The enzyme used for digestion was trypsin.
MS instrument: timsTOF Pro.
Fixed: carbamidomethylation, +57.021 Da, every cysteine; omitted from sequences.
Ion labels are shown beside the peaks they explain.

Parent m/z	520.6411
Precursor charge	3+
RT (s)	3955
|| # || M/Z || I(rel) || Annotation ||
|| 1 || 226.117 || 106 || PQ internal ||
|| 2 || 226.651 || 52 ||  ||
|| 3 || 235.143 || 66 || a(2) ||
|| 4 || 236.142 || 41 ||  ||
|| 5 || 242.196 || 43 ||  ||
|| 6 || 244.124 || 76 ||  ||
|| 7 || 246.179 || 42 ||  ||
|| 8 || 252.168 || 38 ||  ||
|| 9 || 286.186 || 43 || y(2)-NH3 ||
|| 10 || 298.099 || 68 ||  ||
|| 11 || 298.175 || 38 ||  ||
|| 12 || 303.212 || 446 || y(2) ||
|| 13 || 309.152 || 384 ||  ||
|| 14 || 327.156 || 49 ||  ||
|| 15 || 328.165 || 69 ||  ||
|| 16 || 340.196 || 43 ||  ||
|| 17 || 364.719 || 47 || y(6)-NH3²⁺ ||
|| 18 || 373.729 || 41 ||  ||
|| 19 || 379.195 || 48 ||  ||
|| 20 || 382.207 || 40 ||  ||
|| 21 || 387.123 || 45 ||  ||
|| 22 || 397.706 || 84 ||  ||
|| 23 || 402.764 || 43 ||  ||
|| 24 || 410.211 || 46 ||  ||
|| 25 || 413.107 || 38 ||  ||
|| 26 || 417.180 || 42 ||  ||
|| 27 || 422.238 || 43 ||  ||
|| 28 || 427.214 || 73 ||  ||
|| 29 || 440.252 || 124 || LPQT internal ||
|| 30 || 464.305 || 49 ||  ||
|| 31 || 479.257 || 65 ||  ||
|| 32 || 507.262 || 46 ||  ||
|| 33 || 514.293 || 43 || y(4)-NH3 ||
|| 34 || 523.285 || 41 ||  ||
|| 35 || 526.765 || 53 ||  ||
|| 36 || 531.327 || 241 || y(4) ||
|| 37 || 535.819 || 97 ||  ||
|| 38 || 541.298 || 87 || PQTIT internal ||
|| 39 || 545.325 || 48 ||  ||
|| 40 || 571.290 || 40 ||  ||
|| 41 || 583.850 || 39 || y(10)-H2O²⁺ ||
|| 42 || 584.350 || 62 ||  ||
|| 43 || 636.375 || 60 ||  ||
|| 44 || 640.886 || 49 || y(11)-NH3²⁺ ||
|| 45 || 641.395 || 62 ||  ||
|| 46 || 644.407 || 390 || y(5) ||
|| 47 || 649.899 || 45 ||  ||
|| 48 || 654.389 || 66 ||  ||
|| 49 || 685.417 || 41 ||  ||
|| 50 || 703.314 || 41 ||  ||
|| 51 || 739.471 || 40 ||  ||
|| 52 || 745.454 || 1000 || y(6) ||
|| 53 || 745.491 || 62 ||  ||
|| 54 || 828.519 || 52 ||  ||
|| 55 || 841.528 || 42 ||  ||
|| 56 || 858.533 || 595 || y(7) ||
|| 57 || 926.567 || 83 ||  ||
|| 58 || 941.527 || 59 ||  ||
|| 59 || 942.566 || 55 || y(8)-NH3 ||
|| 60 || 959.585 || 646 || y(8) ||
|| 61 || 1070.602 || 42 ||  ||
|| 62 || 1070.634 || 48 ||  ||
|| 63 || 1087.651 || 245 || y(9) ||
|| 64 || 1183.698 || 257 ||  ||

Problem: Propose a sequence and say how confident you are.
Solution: VYLPQTITILDKR
Chance of being right: 0.99

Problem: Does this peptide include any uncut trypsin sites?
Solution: Count: 1. Location: after K12.

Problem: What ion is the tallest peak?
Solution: The identity of the m/z 745.454 peak is y(6): the last 6 residues (TILDKR), charge 1+.

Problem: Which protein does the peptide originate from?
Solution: Alpha-2-macroglobulin isoform X1 (LOC106597686, A0ABM3FAW5, Salmo salar), residues 231 to 243; the same sequence is also encoded elsewhere (other genes: 4).

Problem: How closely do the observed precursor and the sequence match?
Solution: The calculated m/z equals 520.6434; accordingly, the error equals -4.4 ppm.